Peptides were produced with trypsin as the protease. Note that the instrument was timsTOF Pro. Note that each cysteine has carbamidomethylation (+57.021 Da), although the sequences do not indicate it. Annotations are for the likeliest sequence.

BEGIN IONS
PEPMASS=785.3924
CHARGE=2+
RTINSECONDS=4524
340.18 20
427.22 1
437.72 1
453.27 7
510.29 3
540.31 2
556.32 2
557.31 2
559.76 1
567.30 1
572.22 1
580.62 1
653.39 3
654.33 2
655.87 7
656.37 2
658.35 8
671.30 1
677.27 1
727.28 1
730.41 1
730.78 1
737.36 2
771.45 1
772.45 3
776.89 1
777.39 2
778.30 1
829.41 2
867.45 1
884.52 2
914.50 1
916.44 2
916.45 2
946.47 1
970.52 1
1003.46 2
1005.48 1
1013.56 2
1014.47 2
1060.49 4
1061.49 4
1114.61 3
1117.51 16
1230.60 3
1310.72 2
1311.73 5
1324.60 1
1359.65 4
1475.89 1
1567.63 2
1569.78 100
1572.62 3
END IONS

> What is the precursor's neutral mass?
(m/z − 1.00728) × 2 = 1568.770 Da.

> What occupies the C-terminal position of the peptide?
Lysine [K].

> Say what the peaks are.
mz,ion
556.32,y4
829.41,y7 +GTD
916.44,y8 +S
1003.46,y9 +S
1060.49,y10 +G
1117.51,y11 +G
1230.60,y12 +I
1359.65,y13 +E
340.18,b3 +PIE
453.27,b4 +I
510.29,b5 +G
567.30,b6 +G
654.33,b7 +S
1014.47,b11
1324.60,b13 +YF
776.89,parent-NH3^2+
1569.78,parent
777.39,parent-NH3^2+ isotope
1061.49,y10 isotope

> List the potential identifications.
PIEIGGSSGTDYFVK
ID confidence: 0.99